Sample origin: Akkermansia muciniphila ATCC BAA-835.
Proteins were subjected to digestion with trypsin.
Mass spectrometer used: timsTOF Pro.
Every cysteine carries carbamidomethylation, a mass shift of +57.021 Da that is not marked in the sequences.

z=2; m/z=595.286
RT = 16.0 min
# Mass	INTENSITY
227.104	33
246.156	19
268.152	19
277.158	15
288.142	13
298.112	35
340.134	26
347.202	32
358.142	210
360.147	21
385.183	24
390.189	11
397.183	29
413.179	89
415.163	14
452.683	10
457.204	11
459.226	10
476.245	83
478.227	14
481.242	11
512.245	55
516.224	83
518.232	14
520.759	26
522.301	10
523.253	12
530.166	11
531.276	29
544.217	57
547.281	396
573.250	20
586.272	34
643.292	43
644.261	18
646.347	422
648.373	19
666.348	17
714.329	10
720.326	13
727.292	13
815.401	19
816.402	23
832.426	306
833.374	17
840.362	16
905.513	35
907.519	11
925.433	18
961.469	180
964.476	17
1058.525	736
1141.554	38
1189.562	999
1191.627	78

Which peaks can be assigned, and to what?
246.156 is y(2), 347.202 is y(3), 476.245 is y(4), 547.281 is y(5), 646.347 is y(6), 832.426 is y(7), 961.469 is y(8), 481.242 is y(8)^2, 1058.525 is y(9), 358.142 is b(3), 544.217 is b(4), 643.292 is b(5), 714.329 is b(6), 459.226 is y(4)-NH3, 815.401 is y(7)-NH3, 520.759 is y(9)-H2O^2, 340.134 is b(3)-H2O, 516.224 is a(4), 586.272 is prec-H2O^2, 1189.562 is prec, 413.179 is internal PEW, 512.245 is internal PEWV

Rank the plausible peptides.
MPEWVAETAR (high, 99%)